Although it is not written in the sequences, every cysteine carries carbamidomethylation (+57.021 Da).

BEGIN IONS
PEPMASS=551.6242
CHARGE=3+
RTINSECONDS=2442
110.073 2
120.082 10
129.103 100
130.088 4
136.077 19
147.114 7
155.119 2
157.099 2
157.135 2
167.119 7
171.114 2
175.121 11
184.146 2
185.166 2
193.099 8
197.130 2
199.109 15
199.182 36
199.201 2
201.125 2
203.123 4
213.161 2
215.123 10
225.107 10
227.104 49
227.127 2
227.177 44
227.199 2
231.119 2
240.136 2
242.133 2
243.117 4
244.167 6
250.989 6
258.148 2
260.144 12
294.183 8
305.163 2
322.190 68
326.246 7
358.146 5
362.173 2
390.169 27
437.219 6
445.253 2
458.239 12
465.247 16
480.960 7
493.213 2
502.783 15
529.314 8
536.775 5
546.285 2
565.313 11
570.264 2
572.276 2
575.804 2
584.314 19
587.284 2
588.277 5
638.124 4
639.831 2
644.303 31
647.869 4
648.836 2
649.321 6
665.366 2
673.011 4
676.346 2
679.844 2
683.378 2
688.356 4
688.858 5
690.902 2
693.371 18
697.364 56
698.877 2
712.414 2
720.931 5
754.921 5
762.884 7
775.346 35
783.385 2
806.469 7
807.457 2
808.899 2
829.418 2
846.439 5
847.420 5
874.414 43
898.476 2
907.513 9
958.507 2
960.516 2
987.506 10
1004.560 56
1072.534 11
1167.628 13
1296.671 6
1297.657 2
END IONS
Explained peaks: 175.121 is y1, 322.190 is y2, 437.219 is y3, 565.313 is y4, 693.371 is y5, 907.513 is y7, 1004.560 is y8, 502.783 is y8++, 1167.628 is y9, 584.314 is y9++, 1296.671 is y10, 648.836 is y10++, 697.364 is y11++, 465.247 is y11+++, 762.884 is y12++, 260.144 is b2, 305.163 is y2-NH3, 676.346 is y5-NH3, 445.253 is y7-H2O++, 575.804 is y9-NH3++, 639.831 is y10-H2O++, 688.356 is y11-H2O++, 688.858 is y11-NH3++, 242.133 is b2-H2O, 243.117 is b2-NH3, 358.146 is int. MPE, 362.173 is int. YPT, 390.169 is int. PEY, 683.378 is int. PTLQKD, 120.082 is imm F, 136.077 is imm Y
Peptide: KMPEYPTLQKDFR
Chance of being right: 0.99
Mods: none | Elemental formula: C75H117N19O21S | Theoretical neutral mass: 1651.8392 Da | Precursor error: +7.0 ppm | Share of listed intensity explained: 41% | Protein: Cyclin-dependent kinase 19 (CDK19, Q9BWU1) | Protein positions: 272-284 | Organism: Homo sapiens | Neutral mass: 1651.851 Da | Order not fixed by the main ion series: T7-L8
Looks chimeric with: ILVMGEGPER, 2+, precursor 550.80. Ions: 227.177 is b2, 326.246 is b3, 458.239 is y4, 587.284 is y5, 644.303 is y6, 775.346 is y7, 874.414 is y8, 987.506 is y9

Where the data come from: The biological material was derived from Homo sapiens. The proteins had been digested by trypsin. Ion dissociation was performed by HCD.